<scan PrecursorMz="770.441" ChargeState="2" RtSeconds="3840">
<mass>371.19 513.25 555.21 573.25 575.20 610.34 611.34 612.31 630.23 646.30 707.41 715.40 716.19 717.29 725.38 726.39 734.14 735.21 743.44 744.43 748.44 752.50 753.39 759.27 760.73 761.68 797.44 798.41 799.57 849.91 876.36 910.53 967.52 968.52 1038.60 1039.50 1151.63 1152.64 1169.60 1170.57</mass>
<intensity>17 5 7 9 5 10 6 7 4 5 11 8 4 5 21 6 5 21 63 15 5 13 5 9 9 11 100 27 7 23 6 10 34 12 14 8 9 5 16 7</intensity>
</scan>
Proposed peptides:
* TSSLLAGIPETVPVR, probability 0.90
Mods: none
Calculated monoisotopic mass: 1538.8668 Da
Matched intensity: 72%
Bond coverage: 6 of 14
Observed mass: 1538.867 Da
Annotated peaks:
y3 or b4-H2O 371.19
b6-H2O 555.21
b6 573.25
b7-H2O 612.31
b7 630.23
a8 715.40
b8-H2O 725.38
b8 743.44
b8 isotope 744.43
parent-H2O(2+) 761.68
y7 797.44
y7 isotope 798.41
y8 910.53
y9 967.52
y9 isotope 968.52
y10 1038.60
y10 isotope 1039.50
y11 1151.63
y11 isotope 1152.64
b12 1169.60
b12 isotope 1170.57

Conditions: Proteolytic enzyme: trypsin. For these spectra the fragmentation method was CID. Fragment tolerance: 0.5 m/z.